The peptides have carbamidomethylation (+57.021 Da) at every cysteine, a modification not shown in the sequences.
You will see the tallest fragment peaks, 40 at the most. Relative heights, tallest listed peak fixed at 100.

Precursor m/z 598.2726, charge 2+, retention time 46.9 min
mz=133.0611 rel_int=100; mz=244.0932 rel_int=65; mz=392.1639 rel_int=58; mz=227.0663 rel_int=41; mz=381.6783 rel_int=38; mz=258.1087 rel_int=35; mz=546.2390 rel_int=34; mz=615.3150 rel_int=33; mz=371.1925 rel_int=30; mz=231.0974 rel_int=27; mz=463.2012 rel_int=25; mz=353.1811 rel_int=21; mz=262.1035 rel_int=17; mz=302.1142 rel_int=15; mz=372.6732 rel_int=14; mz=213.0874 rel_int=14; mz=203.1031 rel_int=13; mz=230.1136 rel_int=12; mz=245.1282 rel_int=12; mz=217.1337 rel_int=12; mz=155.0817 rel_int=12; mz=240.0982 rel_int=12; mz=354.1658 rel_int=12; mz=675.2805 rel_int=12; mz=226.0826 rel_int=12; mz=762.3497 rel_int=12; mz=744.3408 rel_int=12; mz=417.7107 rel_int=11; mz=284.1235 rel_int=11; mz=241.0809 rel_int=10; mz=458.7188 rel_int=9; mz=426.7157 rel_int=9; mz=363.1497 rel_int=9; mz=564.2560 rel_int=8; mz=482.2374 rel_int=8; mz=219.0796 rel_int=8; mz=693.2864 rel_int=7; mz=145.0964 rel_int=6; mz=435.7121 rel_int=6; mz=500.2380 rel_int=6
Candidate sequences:
- QELPFM[Oxidation]ATEN (confidence 99%)
Mods: oxidation on M6 | Molecular formula: C51H78N12O19S | Precursor error: +6.7 ppm | Cleavages seen: 7 of 9 | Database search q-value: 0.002 | Taxon: Homo sapiens | Neutral mass: 1194.531 Da | Specificity: one end was not made by the enzyme | Residues whose order the peaks leave open: Q1-E2, P4-F5
Peaks accounted for:
mz=133.0611 rel_int=100 annotation=y(1); mz=244.0932 rel_int=65 annotation=y(2)-H2O; mz=392.1639 rel_int=58 annotation=internal-PFM[Oxidation]; mz=227.0663 rel_int=41 annotation=unassigned; mz=381.6783 rel_int=38 annotation=unassigned; mz=258.1087 rel_int=35 annotation=b(2); mz=546.2390 rel_int=34 annotation=unassigned; mz=615.3150 rel_int=33 annotation=b(5); mz=371.1925 rel_int=30 annotation=b(3); mz=231.0974 rel_int=27 annotation=internal-TE; mz=463.2012 rel_int=25 annotation=internal-PFM[Oxidation]A; mz=353.1811 rel_int=21 annotation=b(3)-H2O; mz=262.1035 rel_int=17 annotation=y(2); mz=302.1142 rel_int=15 annotation=unassigned; mz=372.6732 rel_int=14 annotation=unassigned; mz=213.0874 rel_int=14 annotation=internal-TE-H2O; mz=203.1031 rel_int=13 annotation=internal-TE-CO; mz=230.1136 rel_int=12 annotation=a(2); mz=245.1282 rel_int=12 annotation=internal-PF; mz=217.1337 rel_int=12 annotation=internal-PF-CO; mz=155.0817 rel_int=12 annotation=unassigned; mz=240.0982 rel_int=12 annotation=b(2)-H2O; mz=354.1658 rel_int=12 annotation=b(3)-NH3; mz=675.2805 rel_int=12 annotation=unassigned; mz=226.0826 rel_int=12 annotation=unassigned; mz=762.3497 rel_int=12 annotation=b(6); mz=744.3408 rel_int=12 annotation=b(6)-H2O; mz=417.7107 rel_int=11 annotation=unassigned; mz=284.1235 rel_int=11 annotation=unassigned; mz=241.0809 rel_int=10 annotation=b(2)-NH3; mz=458.7188 rel_int=9 annotation=unassigned; mz=426.7157 rel_int=9 annotation=unassigned; mz=363.1497 rel_int=9 annotation=y(3); mz=564.2560 rel_int=8 annotation=unassigned; mz=482.2374 rel_int=8 annotation=unassigned; mz=219.0796 rel_int=8 annotation=internal-M[Oxidation]A; mz=693.2864 rel_int=7 annotation=unassigned; mz=145.0964 rel_int=6 annotation=unassigned; mz=435.7121 rel_int=6 annotation=unassigned; mz=500.2380 rel_int=6 annotation=unassigned

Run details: Material from Homo sapiens was analysed. Proteins were proteolysed with trypsin. Data were collected with HCD fragmentation on Q Exactive.